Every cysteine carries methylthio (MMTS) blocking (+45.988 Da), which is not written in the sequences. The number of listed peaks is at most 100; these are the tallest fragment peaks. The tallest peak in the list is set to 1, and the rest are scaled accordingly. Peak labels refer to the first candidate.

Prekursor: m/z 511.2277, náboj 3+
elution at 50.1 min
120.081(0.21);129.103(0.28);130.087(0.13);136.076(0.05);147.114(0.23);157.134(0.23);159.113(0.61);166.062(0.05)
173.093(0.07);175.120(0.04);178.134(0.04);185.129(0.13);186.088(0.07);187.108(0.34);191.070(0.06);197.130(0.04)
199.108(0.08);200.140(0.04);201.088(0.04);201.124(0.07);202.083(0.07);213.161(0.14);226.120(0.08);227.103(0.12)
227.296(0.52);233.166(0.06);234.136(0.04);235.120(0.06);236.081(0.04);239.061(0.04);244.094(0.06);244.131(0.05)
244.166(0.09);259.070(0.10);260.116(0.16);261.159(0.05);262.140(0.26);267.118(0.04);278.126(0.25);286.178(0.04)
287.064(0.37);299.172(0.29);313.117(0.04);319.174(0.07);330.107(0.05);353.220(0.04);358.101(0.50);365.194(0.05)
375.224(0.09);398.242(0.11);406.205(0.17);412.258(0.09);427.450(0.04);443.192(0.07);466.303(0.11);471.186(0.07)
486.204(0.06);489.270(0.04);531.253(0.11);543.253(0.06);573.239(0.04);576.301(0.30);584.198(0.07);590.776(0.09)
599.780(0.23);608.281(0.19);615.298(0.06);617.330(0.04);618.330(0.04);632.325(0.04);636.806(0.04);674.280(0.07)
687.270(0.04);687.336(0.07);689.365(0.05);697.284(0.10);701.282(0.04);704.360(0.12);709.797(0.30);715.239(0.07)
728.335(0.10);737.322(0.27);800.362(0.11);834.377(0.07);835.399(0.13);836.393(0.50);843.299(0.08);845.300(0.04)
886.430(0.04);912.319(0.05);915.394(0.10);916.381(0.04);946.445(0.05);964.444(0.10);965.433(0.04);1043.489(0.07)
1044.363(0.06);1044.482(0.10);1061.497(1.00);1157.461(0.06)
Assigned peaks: y9 (1061.497) | int. ACH (358.101) | y12^2+ (709.797) | y5 (576.301) | y1-H2O (129.103) | y2 (262.140) | y10^2+ (599.780) | y1 (147.114) | a2 (157.134) | y7 (835.399) | y1-NH3 (130.087) | b2 (185.129) | y6 (704.360) | y9^2+ (531.253) | y8 (964.444) | b6 (697.284) | y3 (375.224) | y10-H2O^2+ (590.776) | y9-H2O (1043.489) | a4 (443.192) | y11^2+ (674.280) | b4 (471.186) | y6-NH3 (687.336) | b10 (1157.461) | int. PEMQ (486.204) | y2-H2O (244.131) | y12-NH3^2+ (701.282) | y4 (489.270) | int. PEMQS (573.239)
Match: IACHPEMQSNIDK
ID confidence: 99%
Modified residues: only the fixed ones; Monoisotopic mass: 1530.6629 Da; Backbone bonds with an ion: 12 of 12; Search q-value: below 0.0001; Order taken from the database: none

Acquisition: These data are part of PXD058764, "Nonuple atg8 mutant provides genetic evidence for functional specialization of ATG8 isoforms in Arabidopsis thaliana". The sample comes from Arabidopsis thaliana. The sample: strain: Col-0; material: seedlings, 7-day-old; extract: streptavidin pull-down of biotinylated proteins, on-bead trypsin digest. Enzymatic digestion was performed using trypsin. Instrument: Orbitrap Exploris 480, HCD.